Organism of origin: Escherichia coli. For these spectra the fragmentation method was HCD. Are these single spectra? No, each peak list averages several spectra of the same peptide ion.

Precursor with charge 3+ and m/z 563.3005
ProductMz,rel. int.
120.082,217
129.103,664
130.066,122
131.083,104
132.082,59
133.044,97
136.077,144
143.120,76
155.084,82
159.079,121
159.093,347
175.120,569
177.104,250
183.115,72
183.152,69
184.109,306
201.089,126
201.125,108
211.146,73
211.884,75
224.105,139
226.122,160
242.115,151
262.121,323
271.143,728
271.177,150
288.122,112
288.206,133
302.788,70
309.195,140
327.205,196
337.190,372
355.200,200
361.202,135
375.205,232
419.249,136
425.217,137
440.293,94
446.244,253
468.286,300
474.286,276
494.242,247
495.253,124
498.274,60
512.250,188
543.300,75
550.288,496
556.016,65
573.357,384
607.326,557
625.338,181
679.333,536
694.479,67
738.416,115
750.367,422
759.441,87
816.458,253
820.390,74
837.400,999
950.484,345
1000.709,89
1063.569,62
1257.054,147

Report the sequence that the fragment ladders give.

Precursor record: m/z 563.3005 | charge 3+ | neutral mass 1686.880 Da.

Series: y; read from: C-terminus; start: water plus a proton (19.018):
y1 175.120: +156.102 = R
y2 288.206: +113.086 = L/I
y3 419.249: +131.043 = M
y4 550.288: +131.039 = M
y5 679.333: +129.045 = E
y6 750.367: +71.034 = A
y7 837.400: +87.033 = S
y8 950.484: +113.084 = L/I
y9 1063.569: +113.085 = L/I
From: last y ion; to: whole peptide (MH+); difference: 624.32 = an unresolved gap

b ions, from the N-terminus, starting at a proton (1.007):
b2 271.143: +270.136 = a gap that may be N + R (this step gives no order)
b4 425.217: +154.074 = a gap that may be G + P (this step gives no order)
b5 512.250: +87.033 = S
b6 625.338: +113.088 = L/I
b7 738.416: +113.078 = L/I

Together the steps give <270.136><154.074>SLLLSAEMMLR, with each open stretch written as its mass. L = Leu or Ile.

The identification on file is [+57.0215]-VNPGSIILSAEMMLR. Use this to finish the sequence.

270.136 = [+57.0215]-VN (calculated 270.133)
154.074 = PG (calculated 154.074)
Its calculated mass is 1686.880 Da, and the precursor gives 1686.880.

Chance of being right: 99%
Fragment annotation: {"a1+": 129.103, "SA-CO internal": 131.083, "PG internal": 155.084, "SA internal": 159.079, "y1+": 175.120, "SI-H2O internal": 183.115, "AE internal": 201.089, "SI internal": 201.125, "PGS-H2O internal": 224.105, "PGS internal": 242.115, "b2+": 271.143, "y2-NH3+": 271.177, "SAE internal": 288.122, "y2+": 288.206, "PGSI internal": 355.200, "y3+": 419.249, "b4+": 425.217, "PGSII internal": 468.286, "b5-H2O+": 494.242, "b5-H2O+ iso1": 495.253, "b5+": 512.250, "y4+": 550.288, "b6-H2O+": 607.326, "b6+": 625.338, "y5+": 679.333, "b7+": 738.416, "y6+": 750.367, "y7+": 837.400, "y8+": 950.484, "y9+": 1063.569}